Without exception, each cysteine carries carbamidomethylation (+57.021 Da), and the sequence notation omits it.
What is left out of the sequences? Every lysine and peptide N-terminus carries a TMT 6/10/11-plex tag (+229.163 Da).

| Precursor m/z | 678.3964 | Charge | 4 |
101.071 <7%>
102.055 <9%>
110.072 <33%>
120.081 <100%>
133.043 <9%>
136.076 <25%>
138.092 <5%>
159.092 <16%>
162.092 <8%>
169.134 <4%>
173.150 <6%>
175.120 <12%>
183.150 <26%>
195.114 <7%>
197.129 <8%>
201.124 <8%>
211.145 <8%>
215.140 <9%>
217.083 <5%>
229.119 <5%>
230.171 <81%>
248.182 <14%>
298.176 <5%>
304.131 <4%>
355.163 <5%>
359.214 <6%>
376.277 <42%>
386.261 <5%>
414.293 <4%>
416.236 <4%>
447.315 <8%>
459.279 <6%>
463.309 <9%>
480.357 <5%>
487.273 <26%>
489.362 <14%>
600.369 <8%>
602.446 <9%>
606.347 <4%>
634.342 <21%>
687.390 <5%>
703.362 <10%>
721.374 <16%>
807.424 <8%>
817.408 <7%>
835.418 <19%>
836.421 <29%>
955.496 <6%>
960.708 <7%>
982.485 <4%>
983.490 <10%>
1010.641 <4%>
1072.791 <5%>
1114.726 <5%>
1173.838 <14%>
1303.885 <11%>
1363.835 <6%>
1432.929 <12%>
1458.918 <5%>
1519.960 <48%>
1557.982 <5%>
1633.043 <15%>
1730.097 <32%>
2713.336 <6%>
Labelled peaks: 376.277 = y1 +K | 489.362 = y2 +L | 602.446 = y3 +L | 480.357 = y4(2+) +K | 1072.791 = y5 +I | 1173.838 = y6 +T | 359.214 = b1 +E | 416.236 = b2 +G | 487.273 = b3 +A | 634.342 = b4 +F | 721.374 = b5 +S | 835.418 = b6 +N | 982.485 = b7 +F | 703.362 = b5-H2O | 817.408 = b6-H2O | 459.279 = a3 | 606.347 = a4 | 807.424 = a6 | 298.176 = int. PIS | 102.055 = immonium E | 120.081 = immonium F | 230.171 = whole tag
Suggested sequence: EGAFSNFPISEETIKLLK
ID confidence: secure
Formula: C117[13C]12H207N24[15N]3O35
Calculated mass: 2709.5562 Da
Measured neutral mass: 2709.556 Da
Order not fixed by the main ion series: P8-E12

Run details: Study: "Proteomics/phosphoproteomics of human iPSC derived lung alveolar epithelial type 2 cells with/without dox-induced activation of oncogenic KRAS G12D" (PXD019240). Sample: Homo sapiens. The sample: strain: iPSC line with NKX2-1 GFP and SFTPC tdTomato reporters; material: iPSC-derived alveolar epithelial type 2 cells; genotype: doxycycline-inducible KRAS G12D in AAVS1; extract: whole proteome; tmt mix: doxycycline vs vehicle. Digestion: trypsin. The data come from Q Exactive HF-X. The peak lists were processed by MaxQuant, which moves fragments of known charge to their 1+ m/z.